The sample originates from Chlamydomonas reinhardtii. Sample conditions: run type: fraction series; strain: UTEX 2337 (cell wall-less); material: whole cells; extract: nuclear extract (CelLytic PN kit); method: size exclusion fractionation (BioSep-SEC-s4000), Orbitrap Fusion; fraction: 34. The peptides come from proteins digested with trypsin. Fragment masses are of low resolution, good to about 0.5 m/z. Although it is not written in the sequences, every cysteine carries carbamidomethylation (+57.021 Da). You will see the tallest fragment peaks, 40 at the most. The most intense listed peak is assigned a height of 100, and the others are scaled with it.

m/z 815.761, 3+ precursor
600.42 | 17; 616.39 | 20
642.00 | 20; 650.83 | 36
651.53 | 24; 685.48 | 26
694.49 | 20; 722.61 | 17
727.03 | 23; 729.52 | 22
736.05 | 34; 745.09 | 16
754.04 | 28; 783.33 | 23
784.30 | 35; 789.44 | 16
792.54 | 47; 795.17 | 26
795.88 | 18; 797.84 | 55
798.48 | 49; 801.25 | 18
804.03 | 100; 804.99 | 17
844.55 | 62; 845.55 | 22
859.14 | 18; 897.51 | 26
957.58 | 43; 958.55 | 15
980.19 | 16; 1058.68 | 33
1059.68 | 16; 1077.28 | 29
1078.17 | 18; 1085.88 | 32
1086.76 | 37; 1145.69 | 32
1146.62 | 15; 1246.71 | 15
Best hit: ACRPDAILSTNTSTIDIELVGAK [high]
Modifications: only the fixed ones
Share of listed intensity explained: 60%
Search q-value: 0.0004
Protein match: Uncharacterized protein (CHLRE_16g695050v5, A0A2K3CS97)
Location: 414-436
Residues whose order the peaks leave open: A1-I7, S9-N11, L19-V20, G21-K23
Matched peaks:
- b11^2 or b5, 600.42
- y6, 616.39
- b12-18^2, 642.00
- b12^2, 650.83
- b13-18^2, 685.48
- b13^2, 694.49
- y14-18^2, 722.61
- y7, 729.52
- b14-18^2, 736.05
- b14^2, 745.09
- b7, 784.30
- b15-18^2 or y22^3, 792.54
- y8, 844.55
- y8 M+1, 845.55
- b16^2, 859.14
- b8, 897.51
- y9, 957.58
- y9 M+1, 958.55
- b18^2, 980.19
- y10, 1058.68
- y10 M+1, 1059.68
- b20-18^2, 1077.28
- b20^2, 1085.88
- y11, 1145.69
- y11 M+1, 1146.62
- y12, 1246.71